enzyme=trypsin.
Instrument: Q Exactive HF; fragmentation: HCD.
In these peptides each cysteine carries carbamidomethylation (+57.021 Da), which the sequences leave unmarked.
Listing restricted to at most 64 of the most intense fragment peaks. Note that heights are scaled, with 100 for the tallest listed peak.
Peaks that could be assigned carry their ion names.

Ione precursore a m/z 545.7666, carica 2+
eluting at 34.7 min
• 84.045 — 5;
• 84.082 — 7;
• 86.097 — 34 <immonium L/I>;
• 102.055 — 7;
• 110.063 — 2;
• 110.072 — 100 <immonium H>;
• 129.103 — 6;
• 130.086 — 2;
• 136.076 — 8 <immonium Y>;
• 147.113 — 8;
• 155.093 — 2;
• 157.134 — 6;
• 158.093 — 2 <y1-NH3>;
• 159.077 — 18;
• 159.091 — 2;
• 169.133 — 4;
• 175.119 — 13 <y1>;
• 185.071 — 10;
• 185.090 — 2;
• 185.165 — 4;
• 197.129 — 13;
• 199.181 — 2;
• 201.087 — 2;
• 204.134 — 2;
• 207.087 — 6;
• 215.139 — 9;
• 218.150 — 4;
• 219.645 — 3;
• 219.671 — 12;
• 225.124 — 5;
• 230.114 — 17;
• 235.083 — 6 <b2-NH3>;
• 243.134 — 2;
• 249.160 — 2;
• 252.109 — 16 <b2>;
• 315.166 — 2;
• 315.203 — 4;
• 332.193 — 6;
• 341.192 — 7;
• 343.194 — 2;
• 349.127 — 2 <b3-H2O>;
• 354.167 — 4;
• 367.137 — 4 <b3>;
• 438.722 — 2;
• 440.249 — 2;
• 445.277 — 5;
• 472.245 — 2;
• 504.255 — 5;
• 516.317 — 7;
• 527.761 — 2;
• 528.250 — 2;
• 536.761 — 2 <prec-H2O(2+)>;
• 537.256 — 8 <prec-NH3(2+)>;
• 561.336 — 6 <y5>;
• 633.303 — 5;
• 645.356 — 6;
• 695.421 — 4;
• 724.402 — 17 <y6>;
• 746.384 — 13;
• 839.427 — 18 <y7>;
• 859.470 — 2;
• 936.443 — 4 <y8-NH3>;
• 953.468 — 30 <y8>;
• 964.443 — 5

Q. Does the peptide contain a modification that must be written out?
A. Negative.

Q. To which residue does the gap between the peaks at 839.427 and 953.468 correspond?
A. Measured gap 114.041 versus residue mass 114.043: a match to asparagine (N).

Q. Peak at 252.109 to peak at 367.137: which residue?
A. Here the gap is 115.028, a match for aspartate (D) with its residue mass of 115.027.

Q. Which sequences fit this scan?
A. HNDYSLSVR
P(correct): 99%

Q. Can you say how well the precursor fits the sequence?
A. Computed m/z 545.7674, giving -1.5 ppm error.

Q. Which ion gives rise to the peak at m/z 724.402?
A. m/z 724.402 = y6; the last 6 residues (YSLSVR), charge 1+.

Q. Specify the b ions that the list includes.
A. b2 and b3.

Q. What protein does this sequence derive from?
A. Tyrosine-protein kinase Src42A (Src42A, Q9V9J3), residues 163 to 171.